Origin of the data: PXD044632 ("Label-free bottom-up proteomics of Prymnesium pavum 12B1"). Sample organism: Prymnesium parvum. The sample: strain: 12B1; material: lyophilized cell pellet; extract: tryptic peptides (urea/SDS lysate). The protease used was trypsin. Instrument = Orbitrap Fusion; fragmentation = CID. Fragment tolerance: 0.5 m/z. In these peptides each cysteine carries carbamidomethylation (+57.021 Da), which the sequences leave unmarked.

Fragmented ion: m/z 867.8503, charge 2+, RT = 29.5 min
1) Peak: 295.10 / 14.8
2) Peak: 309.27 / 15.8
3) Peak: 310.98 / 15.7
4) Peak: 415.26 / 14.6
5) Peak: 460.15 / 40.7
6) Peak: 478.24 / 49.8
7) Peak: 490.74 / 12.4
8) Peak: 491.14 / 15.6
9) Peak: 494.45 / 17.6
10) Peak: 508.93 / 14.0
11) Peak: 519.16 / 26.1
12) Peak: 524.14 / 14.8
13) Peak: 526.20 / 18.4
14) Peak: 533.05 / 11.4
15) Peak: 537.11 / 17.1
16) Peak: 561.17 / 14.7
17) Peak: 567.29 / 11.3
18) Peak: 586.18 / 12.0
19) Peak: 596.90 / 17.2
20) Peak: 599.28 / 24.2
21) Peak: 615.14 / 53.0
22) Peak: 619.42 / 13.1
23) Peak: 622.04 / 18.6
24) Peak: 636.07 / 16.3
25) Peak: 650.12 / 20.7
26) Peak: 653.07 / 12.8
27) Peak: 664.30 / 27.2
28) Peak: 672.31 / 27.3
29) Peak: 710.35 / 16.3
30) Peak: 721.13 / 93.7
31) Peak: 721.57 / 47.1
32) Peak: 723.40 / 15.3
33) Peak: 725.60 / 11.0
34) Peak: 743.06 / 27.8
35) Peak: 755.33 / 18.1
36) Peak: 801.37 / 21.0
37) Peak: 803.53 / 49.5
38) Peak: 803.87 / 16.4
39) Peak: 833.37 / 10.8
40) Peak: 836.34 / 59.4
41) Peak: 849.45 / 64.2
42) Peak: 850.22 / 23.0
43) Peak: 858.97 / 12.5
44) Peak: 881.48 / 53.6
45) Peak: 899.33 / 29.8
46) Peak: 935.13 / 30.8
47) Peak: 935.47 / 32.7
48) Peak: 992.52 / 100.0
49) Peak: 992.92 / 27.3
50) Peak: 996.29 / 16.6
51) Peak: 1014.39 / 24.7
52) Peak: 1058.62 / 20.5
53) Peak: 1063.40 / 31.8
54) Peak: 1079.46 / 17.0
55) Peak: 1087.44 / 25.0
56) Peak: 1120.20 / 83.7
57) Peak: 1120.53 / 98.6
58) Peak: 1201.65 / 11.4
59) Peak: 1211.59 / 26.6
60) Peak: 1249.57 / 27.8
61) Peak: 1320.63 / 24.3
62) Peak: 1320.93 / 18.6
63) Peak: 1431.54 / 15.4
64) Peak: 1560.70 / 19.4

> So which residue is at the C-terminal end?
Residue: arginine (R).

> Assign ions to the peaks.
664.30 y5, 721.13 y6, 836.34 y7, 935.47 y8, 992.52 y9, 1063.40 y10, 1120.53 y11, 1249.57 y12, 1320.63 y13, 725.60 y14²⁺, 415.26 b6, 615.14 b8, 672.31 b9, 899.33 b12, 1014.39 b13, 1431.54 b17, 1560.70 b18, 881.48 b12-H2O, 996.29 b13-H2O, 858.97 precursor-H2O²⁺

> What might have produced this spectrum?
* GGGGGEAEGAGVDGECAER | 99%

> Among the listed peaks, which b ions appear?
b6, b8, b9, b12, b13, b17 and b18.